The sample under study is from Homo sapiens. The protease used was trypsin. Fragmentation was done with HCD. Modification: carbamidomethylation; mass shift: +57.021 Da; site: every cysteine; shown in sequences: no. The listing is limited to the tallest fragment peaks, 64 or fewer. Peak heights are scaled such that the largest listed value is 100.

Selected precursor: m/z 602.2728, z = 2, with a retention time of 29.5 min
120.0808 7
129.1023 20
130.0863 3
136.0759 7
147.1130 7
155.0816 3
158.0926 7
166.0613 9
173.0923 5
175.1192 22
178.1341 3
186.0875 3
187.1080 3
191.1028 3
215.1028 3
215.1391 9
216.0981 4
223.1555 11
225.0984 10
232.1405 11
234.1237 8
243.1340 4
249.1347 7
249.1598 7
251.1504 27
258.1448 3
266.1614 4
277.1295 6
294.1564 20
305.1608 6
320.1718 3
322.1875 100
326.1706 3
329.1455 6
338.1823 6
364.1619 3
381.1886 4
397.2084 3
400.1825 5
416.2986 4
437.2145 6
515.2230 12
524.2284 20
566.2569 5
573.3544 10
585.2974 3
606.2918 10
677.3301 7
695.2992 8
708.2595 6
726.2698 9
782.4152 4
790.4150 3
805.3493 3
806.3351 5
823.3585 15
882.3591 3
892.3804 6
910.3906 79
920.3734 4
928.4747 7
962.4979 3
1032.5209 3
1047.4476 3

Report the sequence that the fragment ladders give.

Neutral mass 1202.531 Da (precursor m/z 602.2728, 2+).

Take water plus a proton (19.018) as the start and read the y series from the C-terminus:
y1 175.1192: +156.1014 = R
y2 322.1875: +147.0683 = F
y3 437.2145: +115.0270 = D
y4 566.2569: +129.0424 = E
y5 695.2992: +129.0423 = E
y6 823.3585: +128.0593 = Q
y7 910.3906: +87.0321 = S
y8 1047.4476: +137.0570 = H
From the final y ion to the whole peptide (MH+): 156.09 = a gap consistent with R, or G + V

Reading from the N-terminal end, the b series starts at a proton (1.007):
b2 294.1564: +293.1491 = a gap consistent with H + R
b3 381.1886: +87.0322 = S
b 882.3591: +501.1705 = a gap of unknown composition
Mass difference, last b ion to MH+ minus H2O: 303.17 = a gap consistent with F + R

From these steps alone: <156.09>HSQEEDFR.

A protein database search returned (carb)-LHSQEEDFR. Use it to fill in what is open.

156.09: (carb)-L, 156.090 by calculation
The whole peptide comes to 1202.532 Da, against 1202.531 measured.

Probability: 99%
Matched peaks: 322.1875 -> y2, 910.3906 -> y7, 175.1192 -> y1, 129.1023 -> a1, 524.2284 -> y8^2+, 294.1564 -> b2, 823.3585 -> y6, 515.2230 -> b8^2+, 225.0984 -> int HS, 695.2992 -> y5, 158.0926 -> y1-NH3, 120.0808 -> F immonium, 892.3804 -> y7-H2O, 305.1608 -> y2-NH3, 437.2145 -> y3, 566.2569 -> y4, 806.3351 -> y6-NH3, 381.1886 -> b3, 266.1614 -> a2, 216.0981 -> int SQ, 1047.4476 -> y8, 805.3493 -> y6-H2O, 882.3591 -> b7